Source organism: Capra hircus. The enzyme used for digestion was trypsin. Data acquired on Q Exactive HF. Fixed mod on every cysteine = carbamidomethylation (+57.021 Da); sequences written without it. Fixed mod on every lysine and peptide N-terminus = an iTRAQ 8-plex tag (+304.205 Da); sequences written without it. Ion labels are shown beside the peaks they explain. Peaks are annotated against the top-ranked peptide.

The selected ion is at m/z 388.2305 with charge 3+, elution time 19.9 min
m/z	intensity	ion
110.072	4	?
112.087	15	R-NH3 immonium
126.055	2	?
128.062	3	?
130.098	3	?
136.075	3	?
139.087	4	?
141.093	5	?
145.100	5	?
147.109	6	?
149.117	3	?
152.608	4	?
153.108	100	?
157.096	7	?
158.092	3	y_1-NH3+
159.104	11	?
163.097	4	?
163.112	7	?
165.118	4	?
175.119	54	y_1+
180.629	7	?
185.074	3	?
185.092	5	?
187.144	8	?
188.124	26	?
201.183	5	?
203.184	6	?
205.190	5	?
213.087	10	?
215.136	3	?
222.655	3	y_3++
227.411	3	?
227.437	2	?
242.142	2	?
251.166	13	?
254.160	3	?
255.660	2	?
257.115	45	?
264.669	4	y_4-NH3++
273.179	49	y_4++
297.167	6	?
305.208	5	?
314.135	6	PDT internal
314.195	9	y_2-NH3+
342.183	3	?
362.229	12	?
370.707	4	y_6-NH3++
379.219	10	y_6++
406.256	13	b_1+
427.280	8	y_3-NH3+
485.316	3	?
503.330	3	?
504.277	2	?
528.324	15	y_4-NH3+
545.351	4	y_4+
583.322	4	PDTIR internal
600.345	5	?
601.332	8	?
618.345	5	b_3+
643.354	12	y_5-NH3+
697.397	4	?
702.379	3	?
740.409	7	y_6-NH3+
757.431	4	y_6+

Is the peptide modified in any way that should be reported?
No modification to report.

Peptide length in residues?
Residue count: 7.

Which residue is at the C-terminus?
That is arginine (R).

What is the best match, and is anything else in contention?
TPDTIRR
How sure: 0.90

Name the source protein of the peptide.
Clathrin heavy chain (CLTC, A0A452G538), residues 394 to 400; the same sequence is also encoded elsewhere (other genes: 4).

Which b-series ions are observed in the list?
b1 and b3.